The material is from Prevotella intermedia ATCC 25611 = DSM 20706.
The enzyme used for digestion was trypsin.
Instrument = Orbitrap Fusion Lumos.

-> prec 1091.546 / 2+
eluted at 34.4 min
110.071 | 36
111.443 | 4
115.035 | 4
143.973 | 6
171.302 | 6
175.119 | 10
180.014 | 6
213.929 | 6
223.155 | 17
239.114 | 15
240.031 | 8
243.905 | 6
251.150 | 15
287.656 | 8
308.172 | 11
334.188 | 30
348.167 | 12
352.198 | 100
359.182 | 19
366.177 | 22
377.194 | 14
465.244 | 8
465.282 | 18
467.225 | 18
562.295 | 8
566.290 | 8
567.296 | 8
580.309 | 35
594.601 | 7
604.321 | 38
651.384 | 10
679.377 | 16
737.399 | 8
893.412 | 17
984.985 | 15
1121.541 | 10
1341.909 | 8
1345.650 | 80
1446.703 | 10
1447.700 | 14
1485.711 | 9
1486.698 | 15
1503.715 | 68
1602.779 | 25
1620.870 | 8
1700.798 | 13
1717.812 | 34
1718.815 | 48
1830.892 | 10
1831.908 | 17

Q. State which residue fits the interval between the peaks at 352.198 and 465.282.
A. The gap equals 113.084 and corresponds to leucine or isoleucine (L/I), which has a residue mass of 113.084.

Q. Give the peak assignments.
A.
110.071: imm(H)
175.119: y1+
223.155: int. HI-CO
239.114: int. TH
251.150: int. HI
334.188: b3-H2O+
352.198: b3+
359.182: y2-H2O+
366.177: int. HID
377.194: y2+
465.244: int. HIDV
465.282: b4+
467.225: int. THID
562.295: b5-H2O+
580.309: b5+
604.321: y4+
651.384: a6+
679.377: b6+
893.412: y7+
1345.650: y11+
1446.703: y12+
1447.700: y12+ isotope
1485.711: y13-H2O+
1486.698: y13-NH3+
1503.715: y13+
1602.779: y14+
1700.798: y15-NH3+
1717.812: y15+
1718.815: y15+ isotope
1830.892: y16+
1831.908: y16+ isotope

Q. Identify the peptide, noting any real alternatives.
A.
* ITHIDVGTPQNLSSDNLW[Oxidation]R (confidence 0.90)

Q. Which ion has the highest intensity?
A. m/z 352.198, ion b3+, the first 3 residues (ITH), charge 1+.